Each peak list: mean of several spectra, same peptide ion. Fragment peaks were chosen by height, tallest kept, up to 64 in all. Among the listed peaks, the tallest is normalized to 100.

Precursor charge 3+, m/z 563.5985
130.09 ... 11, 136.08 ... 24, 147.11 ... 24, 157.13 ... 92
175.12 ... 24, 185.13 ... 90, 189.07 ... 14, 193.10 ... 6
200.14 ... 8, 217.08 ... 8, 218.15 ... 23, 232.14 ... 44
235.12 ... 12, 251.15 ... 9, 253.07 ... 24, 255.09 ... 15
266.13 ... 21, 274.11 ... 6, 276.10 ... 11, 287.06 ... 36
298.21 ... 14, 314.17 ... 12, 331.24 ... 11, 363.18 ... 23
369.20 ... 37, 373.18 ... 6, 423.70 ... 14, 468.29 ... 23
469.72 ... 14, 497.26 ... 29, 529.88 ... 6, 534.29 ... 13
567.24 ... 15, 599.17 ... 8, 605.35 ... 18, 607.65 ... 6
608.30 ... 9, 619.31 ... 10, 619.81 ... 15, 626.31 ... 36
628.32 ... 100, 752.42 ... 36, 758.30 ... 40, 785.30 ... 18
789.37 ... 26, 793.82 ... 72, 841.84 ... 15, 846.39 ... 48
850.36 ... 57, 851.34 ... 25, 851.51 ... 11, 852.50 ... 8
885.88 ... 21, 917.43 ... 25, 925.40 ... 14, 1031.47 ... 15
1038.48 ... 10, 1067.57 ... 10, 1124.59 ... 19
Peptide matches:
#1 LALAC(+57.02)ENAGYEQHGR | 0.99
Modified residues: carbamidomethylation on C5
Explained intensity: 38%
Bond coverage: 11 of 14
What each peak is:
157.13  a2
185.13  b2
846.39  y7
232.14  y2
369.20  y3
626.31  y5
497.26  y4
789.37  y6
917.43  y8
175.12  y1
136.08  Imm-Y
1031.47  y9
423.70  y7^2
298.21  b3
608.30  y5-18

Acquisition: Species sampled: Escherichia coli. The data were collected using HCD fragmentation.